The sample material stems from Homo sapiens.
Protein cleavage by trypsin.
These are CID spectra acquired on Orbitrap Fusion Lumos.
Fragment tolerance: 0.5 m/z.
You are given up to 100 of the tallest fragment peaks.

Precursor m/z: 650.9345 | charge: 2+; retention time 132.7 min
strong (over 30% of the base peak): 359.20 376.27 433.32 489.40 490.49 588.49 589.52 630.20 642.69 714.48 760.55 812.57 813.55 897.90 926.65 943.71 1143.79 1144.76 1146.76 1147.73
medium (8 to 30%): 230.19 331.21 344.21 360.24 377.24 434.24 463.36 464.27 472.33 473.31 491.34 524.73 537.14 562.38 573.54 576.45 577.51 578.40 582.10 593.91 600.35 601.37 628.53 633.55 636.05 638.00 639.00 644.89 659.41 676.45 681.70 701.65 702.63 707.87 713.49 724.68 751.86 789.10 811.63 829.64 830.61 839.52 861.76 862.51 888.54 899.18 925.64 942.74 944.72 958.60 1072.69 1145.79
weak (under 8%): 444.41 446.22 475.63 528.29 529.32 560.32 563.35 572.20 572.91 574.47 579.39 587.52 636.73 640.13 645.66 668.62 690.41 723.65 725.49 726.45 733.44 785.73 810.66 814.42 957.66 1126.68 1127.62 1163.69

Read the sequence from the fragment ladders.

The uncharged mass of the precursor at m/z 650.9345 (2+) is 1299.854 Da.

Starting from water plus a proton (19.018), the y series reads from the C-terminus:
y1 376.27: +357.25 = K(+229.16)
y2 489.40: +113.13 = L/I
y3 588.49: +99.09 = V
y4 701.65: +113.16 = L/I
y5 829.64: +127.99 = Q
y6 942.74: +113.10 = L/I
The whole peptide (MH+) lies 358.12 above the last y ion, matching E with the terminal +229.16

b series | from N-terminus | start H+ (1.007):
b1 359.20: +358.19 = E with the terminal +229.16
b2 472.33: +113.13 = L/I
b3 600.35: +128.02 = Q
b4 713.49: +113.14 = L/I
b5 812.57: +99.08 = V
b6 925.64: +113.07 = L/I
The whole peptide (MH+ - H2O) lies 357.21 above the last b ion, matching K(+229.16)

The peptide (tmt)-EIQLVIK(tmt) is the match, with a theoretical mass of 1299.853 Da. These steps cannot tell L from I.

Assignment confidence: almost certain, 98%
Annotation:
  331.21 a1
  359.20 b1
  360.24 b1 isotope
  376.27 y1
  377.24 y1 isotope
  444.41 a2
  472.33 b2
  489.40 y2
  588.49 y3
  600.35 b3
  701.65 y4
  713.49 b4
  812.57 b5
  829.64 y5
  925.64 b6
  942.74 y6